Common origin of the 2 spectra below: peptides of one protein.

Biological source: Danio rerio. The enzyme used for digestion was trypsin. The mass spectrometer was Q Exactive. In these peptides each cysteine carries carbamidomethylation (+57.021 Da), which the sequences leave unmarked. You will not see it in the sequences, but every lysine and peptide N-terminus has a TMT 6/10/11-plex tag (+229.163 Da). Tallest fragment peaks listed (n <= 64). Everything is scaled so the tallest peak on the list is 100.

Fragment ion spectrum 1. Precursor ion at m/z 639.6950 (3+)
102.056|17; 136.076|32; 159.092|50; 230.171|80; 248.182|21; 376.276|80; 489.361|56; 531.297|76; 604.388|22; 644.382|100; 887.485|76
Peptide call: ATEIWGVEPTDLK
Estimated confidence: 99%
Peak labels: 102.06: imm E | 159.09: imm W | 230.17: tag ion | 376.28: y(1) | 489.36: y(2) | 531.30: b(3) | 604.39: y(3) | 644.38: b(4) | 887.49: b(6)

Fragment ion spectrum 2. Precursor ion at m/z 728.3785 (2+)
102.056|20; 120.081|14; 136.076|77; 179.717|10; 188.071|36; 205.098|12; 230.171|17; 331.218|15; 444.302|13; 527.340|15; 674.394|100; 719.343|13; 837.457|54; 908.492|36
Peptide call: TITEYATEIW
Estimated confidence: 99%
Peak labels: 102.06: imm E | 136.08: imm Y | 205.10: y(1) | 230.17: tag ion | 331.22: b(1) | 444.30: b(2) | 527.34: b(3)-H2O | 674.39: b(4) | 837.46: b(5) | 908.49: b(6)

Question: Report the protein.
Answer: Alpha-1,4 glucan phosphorylase (pygl, Q5RKM9).

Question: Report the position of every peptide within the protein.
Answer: TITEYATEIW (929-938), ATEIWGVEPTDLK (934-946).

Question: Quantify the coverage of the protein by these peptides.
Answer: Residue count: 18 covered of 967 total (2%).